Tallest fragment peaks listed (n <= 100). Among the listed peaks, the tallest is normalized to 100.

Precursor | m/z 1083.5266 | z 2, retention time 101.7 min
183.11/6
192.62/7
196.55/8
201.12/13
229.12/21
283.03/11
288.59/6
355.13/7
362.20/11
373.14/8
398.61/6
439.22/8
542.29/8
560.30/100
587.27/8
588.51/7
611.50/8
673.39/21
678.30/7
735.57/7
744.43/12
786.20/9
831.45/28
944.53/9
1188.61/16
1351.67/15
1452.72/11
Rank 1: EVIDQETYDEISALPTSQK
Conf.: 99%
Mods: none
Chemical formula: C93H148N22O37
Calculated monoisotopic mass: 2165.0376 Da
Precursor mass error: +0.5 ppm
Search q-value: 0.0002
Protein match: PYD and CARD domain containing (LOC115567534, A0A671Y652)
Position in protein: 142-160
Order not fixed by the main ion series: E1-V2, I3-E6, D9-E10, P15-T16, S17-K19
Assignments: 201.12 = a2+, 229.12 = b2+, 355.13 = int DQE-H2O, 362.20 = y3+, 373.14 = int DQE, 439.22 = b4-H2O+, 542.29 = y5-H2O+, 560.30 = y5+, 673.39 = y6+, 744.43 = y7+, 831.45 = y8+, 944.53 = y9+, 1188.61 = y11+, 1351.67 = y12+, 1452.72 = y13+

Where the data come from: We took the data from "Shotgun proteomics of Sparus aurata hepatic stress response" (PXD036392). The specimen is from Sparus aurata. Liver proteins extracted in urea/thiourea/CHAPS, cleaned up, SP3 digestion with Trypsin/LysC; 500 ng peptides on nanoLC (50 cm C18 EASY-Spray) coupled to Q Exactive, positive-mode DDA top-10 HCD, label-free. The proteins were cleaved with trypsin. Instrument: Q Exactive.